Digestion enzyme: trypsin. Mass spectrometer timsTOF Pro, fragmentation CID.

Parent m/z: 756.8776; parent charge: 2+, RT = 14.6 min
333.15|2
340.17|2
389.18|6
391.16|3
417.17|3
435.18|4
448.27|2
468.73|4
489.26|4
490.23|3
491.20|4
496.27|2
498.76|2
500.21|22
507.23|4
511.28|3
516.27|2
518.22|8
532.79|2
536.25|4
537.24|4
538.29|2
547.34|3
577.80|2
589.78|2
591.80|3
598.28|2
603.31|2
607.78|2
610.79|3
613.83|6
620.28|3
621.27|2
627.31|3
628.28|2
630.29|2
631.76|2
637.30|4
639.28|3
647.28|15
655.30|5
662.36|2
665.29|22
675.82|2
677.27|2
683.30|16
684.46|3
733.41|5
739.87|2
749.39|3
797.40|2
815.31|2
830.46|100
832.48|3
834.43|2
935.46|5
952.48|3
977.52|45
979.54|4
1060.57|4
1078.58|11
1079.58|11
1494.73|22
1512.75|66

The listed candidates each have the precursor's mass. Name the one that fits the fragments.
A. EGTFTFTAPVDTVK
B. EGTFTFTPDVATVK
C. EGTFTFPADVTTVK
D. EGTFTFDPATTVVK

Candidate C, EGTFTFPADVTTVK. In terms of matched b and y ions, the counts are 6 for A, 6 for B, 10 for C and 7 for D.

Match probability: 99%
Matched peaks: 417.17 [b4-18]; 435.18 [b4]; 448.27 [y4]; 489.26 [y9^2]; 518.22 [b5-18]; 547.34 [y5]; 655.30 [a6]; 662.36 [y6]; 665.29 [b6-18]; 683.30 [b6]; 733.41 [y7]; 830.46 [y8]; 977.52 [y9]; 1060.57 [y10-18]; 1078.58 [y10]; 1079.58 [y10 M+1]; 1512.75 [parent]